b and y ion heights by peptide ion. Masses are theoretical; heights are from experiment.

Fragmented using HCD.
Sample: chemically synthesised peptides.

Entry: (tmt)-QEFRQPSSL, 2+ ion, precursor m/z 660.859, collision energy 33
    132.102,9 y1
    219.134,34 y2
    306.166,10 y3
    358.229,55 b1
    395.724,73 b4²⁺
    403.219,75 y4
    459.753,66 b5²⁺
    487.271,100 b2
    508.280,13 b6²⁺
    531.277,14 y5
    551.796,34 b7²⁺
    595.312,61 b8²⁺
    634.340,36 b3
    687.378,13 y6
    790.441,25 b4
    834.447,67 y7
    918.500,10 b5
    963.489,34 y8

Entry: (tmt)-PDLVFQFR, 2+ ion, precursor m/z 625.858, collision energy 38
    175.119,67 y1
    322.187,11 y2
    442.250,100 b2
    450.246,7 y3
    555.334,46 b3
    597.314,13 y4
    654.402,71 b4
    696.383,10 y5
    801.471,28 b5
    809.467,59 y6
    924.494,7 y7
    929.529,22 b6

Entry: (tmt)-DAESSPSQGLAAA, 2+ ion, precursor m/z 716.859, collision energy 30
    161.092,11 y2
    232.129,7 y3
    345.197,16 b1
    416.234,5 b2
    530.293,2 y6
    632.309,27 b4
    714.378,5 y8
    719.341,100 b5
    816.394,5 b6
    903.426,16 b7
    1031.484,16 b8
    1088.522,45 y12
    1201.590,11 b10